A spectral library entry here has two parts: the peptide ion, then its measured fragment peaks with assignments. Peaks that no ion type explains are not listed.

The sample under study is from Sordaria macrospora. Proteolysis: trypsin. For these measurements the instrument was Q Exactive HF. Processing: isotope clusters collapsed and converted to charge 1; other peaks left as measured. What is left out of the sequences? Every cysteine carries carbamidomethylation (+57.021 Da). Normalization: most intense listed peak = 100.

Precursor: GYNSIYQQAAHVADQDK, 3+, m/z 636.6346
136.076	100	Imm-Y
147.114	11	y1
173.129	8	internal-SI-28
174.088	2	internal-NS-28
184.073	4	internal-NS-18
193.098	61	a2
201.124	3	internal-SI
202.082	10	internal-NS
221.093	12	b2
262.140	4	y2
292.130	12	internal-YQ
297.155	7	internal-NSI-18
315.168	2	internal-NSI
335.135	3	b3
372.187	3	y3-18
373.175	3	y3-17
390.198	2	y3
404.154	3	b4-18
505.220	2	y4
576.264	6	y5
675.328	6	y6
812.391	2	y7
883.431	2	y8
954.459	4	y9
1065.491	2	y10-17
Match confidence: 99%

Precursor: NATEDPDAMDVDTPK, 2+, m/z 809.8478
129.103	15	y1-18
147.113	12	y1
158.093	100	a2
169.061	13	b2-17
185.092	7	internal-DP-28
186.088	79	b2
203.103	24	internal-TE-28
213.087	31	internal-DP
231.096	27	internal-TE
244.166	49	y2
269.124	43	b3-18
270.107	9	b3-17
284.124	9	internal-PDA
287.135	15	b3
328.114	15	internal-DPD
345.213	30	y3
346.124	30	internal-TED
399.148	9	b4-17
417.165	9	internal-ATED
530.191	9	internal-PDAMD
559.312	8	y5
674.334	11	y6
805.368	8	y7
876.409	8	y8
1088.498	66	y10
1203.526	11	y11
1332.576	7	y12
Match confidence: 99%